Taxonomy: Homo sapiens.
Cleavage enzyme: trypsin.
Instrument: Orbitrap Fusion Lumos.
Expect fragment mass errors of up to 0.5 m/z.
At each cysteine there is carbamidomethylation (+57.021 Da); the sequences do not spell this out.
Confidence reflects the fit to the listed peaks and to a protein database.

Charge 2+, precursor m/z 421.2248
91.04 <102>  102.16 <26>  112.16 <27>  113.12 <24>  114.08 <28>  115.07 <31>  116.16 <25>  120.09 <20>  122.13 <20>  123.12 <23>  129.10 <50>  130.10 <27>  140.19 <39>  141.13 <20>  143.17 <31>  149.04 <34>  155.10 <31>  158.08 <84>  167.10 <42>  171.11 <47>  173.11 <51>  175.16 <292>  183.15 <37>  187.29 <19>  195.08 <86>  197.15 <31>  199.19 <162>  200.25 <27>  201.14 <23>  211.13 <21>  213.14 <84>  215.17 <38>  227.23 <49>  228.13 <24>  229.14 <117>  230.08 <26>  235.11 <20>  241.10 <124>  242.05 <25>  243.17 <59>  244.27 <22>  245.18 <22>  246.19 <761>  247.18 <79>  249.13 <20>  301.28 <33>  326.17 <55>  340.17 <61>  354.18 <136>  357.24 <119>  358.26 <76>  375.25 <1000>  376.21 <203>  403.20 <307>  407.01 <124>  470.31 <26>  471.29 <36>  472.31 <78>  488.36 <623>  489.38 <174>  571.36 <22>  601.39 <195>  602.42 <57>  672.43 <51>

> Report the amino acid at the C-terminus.
Arginine (R)

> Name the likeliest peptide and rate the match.
(-17.03)-QELLEAR, probability 0.99

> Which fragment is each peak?
- 112.16: b1
- 158.08: y1-NH3
- 175.16: y1
- 213.14: a2
- 229.14: y2-NH3
- 241.10: b2
- 246.19: y2
- 326.17: a3
- 354.18: b3
- 357.24: y3-H2O
- 375.25: y3
- 376.21: y3 iso1
- 470.31: y4-H2O
- 471.29: y4-NH3
- 488.36: y4
- 489.38: y4 iso1
- 601.39: y5
- 602.42: y5 iso1

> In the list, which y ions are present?
y1, y2, y3, y4 and y5.

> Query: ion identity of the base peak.
m/z 375.25: y3, the last 3 residues (EAR), charge 1+.

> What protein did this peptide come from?
Serine/threonine-protein kinase tousled-like 1 (TLK1, Q9UKI8), residues 60 to 66; the same sequence is also encoded elsewhere (other genes: 1).